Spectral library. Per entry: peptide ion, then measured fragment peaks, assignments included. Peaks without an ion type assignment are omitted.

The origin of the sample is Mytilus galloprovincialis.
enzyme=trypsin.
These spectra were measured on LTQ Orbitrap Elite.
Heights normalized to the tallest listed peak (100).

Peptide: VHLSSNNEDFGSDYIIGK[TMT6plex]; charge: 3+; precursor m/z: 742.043
(102.055; 5.0) = immonium E,(110.071; 15.5) = immonium H,(120.081; 42.0) = immonium F,(136.076; 62.3) = immonium Y,(209.140; 4.1) = a2,(223.156; 5.3) = int(HL-CO),(230.170; 26.7) = tag ion,(235.108; 5.2) = int(DF-CO)
(237.135; 42.4) = b2,(251.149; 6.4) = int(HL),(263.103; 3.4) = int(DF),(338.183; 4.0) = int(HLS),(350.218; 27.9) = b3,(376.276; 18.7) = y1,(433.297; 100.0) = y2,(437.248; 7.0) = b4
(506.271; 2.9) = b5-H2O,(546.381; 87.1) = y3,(620.316; 3.4) = b6-H2O,(638.326; 6.2) = b6,(659.464; 19.3) = y4,(752.368; 9.3) = b7,(822.526; 3.9) = y5,(881.409; 5.2) = b8
(996.435; 26.4) = b9,(1115.516; 3.4) = a10,(1143.500; 5.0) = b10,(1402.582; 8.1) = b13
Confidence: very high

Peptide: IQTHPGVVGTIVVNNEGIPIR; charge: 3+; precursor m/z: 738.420
(110.071; 86.3) = immonium H,(175.119; 87.8) = y1,(242.150; 33.0) = b2,(254.150; 37.9) = int(PGV),(368.229; 77.8) = y3-NH3,(385.255; 90.3) = y3,(480.257; 61.1) = b4,(555.363; 74.0) = y5
(684.408; 29.8) = y6,(798.448; 43.3) = y7,(912.483; 100.0) = y8,(972.528; 72.3) = b10-H2O,(990.534; 73.4) = b10,(1011.557; 93.0) = y9,(1110.620; 47.0) = y10
Confidence: very high